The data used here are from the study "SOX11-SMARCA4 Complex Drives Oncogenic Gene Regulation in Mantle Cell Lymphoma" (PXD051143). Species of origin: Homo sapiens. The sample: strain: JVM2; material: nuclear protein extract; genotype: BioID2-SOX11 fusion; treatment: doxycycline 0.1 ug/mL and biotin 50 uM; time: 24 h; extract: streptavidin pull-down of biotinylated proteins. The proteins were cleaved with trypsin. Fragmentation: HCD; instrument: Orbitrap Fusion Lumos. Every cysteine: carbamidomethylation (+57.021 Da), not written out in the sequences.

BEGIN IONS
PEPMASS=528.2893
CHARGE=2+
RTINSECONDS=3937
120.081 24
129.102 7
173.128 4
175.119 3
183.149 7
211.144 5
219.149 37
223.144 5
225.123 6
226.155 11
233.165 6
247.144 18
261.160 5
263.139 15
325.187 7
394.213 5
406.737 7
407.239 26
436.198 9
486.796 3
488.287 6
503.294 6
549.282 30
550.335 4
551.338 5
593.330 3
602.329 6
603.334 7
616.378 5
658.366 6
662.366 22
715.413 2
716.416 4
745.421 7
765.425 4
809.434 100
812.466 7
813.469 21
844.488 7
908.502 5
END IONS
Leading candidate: FVFLLCTR
How sure: confident
PTMs: only the fixed ones
Calculated monoisotopic mass: 1054.5634 Da
Bonds covered: 6 of 7
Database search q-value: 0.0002
Ions assigned:
175.119 → y1
436.198 → y3
549.282 → y4
662.366 → y5
809.434 → y6
908.502 → y7
247.144 → b2
394.213 → b3
219.149 → a2
233.165 → internal FL-CO
261.160 → internal FL
120.081 → imm F